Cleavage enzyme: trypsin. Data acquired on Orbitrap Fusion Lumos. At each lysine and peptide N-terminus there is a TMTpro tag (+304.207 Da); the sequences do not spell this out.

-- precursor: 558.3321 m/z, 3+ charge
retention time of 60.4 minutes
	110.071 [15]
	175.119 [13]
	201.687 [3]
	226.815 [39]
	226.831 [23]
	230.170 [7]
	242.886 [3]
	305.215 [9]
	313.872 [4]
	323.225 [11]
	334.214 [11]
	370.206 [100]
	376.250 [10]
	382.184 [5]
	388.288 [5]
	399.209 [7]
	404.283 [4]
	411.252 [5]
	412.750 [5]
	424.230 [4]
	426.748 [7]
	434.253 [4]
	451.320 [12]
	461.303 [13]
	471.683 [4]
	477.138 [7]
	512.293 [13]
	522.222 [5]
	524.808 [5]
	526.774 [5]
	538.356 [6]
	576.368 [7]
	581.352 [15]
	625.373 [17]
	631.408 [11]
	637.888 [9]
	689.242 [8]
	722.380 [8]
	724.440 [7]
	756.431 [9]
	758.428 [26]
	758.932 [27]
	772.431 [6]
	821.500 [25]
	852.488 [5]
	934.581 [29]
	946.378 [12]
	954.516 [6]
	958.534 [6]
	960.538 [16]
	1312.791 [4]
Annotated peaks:
b3(2+) 370.206
y8 934.581
y7 821.500
y5 625.373
immonium H 110.071
b7(2+) 581.352
y4 512.293
y1 175.119
b8(2+) 637.888
tag ion 305.215
b3-NH3 722.380
y3 399.209
b4(2+) 426.748
y6 724.440
b6(2+) 524.808
y7(2+) 411.252
y3-NH3 382.184
b4 852.488
Peptide: RYDLPVILHSR [secure]
PTMs: only the fixed ones | Elemental formula: C70[13C]7H126N20[15N]2O19 | Monoisotopic mass: 1671.9745 Da | Share of listed intensity explained: 48% | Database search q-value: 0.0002 | Stretches of unproven order: R1-D3, H9-S10